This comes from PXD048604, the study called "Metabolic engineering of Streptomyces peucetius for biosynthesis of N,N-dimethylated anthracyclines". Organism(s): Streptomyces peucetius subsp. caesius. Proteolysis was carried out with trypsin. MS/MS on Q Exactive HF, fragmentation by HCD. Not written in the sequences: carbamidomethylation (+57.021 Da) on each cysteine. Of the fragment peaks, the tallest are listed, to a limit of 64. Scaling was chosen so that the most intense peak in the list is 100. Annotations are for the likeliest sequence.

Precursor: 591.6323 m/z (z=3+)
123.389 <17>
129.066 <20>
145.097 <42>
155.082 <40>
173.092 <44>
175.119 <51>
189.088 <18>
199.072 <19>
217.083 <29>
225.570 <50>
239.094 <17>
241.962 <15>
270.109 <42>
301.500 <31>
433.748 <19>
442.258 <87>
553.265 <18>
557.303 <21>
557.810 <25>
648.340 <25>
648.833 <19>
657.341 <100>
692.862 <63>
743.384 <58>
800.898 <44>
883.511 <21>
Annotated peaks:
| m/z | ion |
|---|---|
| 175.119 | y1 +R |
| 883.511 | y7 |
| 442.258 | y7 2+ |
| 557.303 | y9 2+ +TE |
| 657.341 | y11 2+ +EA |
| 692.862 | y12 2+ +A |
| 743.384 | y13 2+ +T |
| 800.898 | y14 2+ +D |
| 173.092 | b2 +AT |
| 433.748 | y7-NH3 2+ |
| 648.340 | y11-H2O 2+ |
| 648.833 | y11-NH3 2+ |
| 155.082 | b2-H2O |
| 270.109 | b3-H2O |
| 145.097 | a2 |
| 189.088 | TD-CO internal |
| 199.072 | TD-H2O internal |
| 217.083 | TD internal |
| 557.810 | y9 2+ M+1 |
Candidate peptides:
1. ATDTAEATEPETKPRR: 90%
Modifications: none; Molecular formula: C72H121N23O29; Calculated monoisotopic mass: 1771.8701 Da; Precursor mass error: +2.8 ppm; Intensity explained: 82%; Measured neutral mass: 1771.875 Da